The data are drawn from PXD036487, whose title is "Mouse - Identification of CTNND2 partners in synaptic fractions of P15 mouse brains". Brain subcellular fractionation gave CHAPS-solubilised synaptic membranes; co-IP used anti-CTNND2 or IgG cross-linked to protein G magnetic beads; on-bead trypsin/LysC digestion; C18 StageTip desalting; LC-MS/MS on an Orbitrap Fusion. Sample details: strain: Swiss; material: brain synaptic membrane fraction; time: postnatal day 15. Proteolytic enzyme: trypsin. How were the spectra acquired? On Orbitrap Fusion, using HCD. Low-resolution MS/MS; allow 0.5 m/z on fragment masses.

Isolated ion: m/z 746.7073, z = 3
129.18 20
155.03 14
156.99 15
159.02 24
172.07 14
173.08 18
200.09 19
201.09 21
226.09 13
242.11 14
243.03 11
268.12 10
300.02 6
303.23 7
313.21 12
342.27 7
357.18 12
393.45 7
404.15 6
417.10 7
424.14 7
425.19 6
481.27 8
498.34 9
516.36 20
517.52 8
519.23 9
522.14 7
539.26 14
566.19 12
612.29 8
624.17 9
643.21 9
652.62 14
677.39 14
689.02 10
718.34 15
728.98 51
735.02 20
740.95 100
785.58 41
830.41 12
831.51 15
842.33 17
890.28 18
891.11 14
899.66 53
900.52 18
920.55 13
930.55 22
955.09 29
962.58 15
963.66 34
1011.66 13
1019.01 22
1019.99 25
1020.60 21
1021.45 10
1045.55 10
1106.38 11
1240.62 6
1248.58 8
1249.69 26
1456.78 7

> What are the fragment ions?
y(3) +KEK (404.15), y(6) +TGR (718.34), y(7)^2 +N (417.10), y(10) +YMN (1240.62), y(12) +SE (1456.78), y(12)^2 (728.98), y(13)^2 +L (785.58), y(14)^2 +L (842.33), y(15)^2 +D (899.66), y(16)^2 +Q (963.66), y(17)^2 +L (1019.99), b(2) +QA (200.09), b(3) +L (313.21), y(1)-H2O (129.18), b(4)-NH3 (424.14), a(2) (172.07), y(9)^2 or b(5)-NH3 (539.26), prec-H2O^3 (740.95)

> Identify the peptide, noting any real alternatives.
1) QALQDLLSEYMNNTGRKEK	secure

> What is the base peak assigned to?
m/z 740.95 is prec-H2O^3: the whole peptide after loss of water.

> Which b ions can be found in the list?
b2 and b3.

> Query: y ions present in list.
y3, y6, y7, y10, y12, y13, y14, y15, y16 and y17.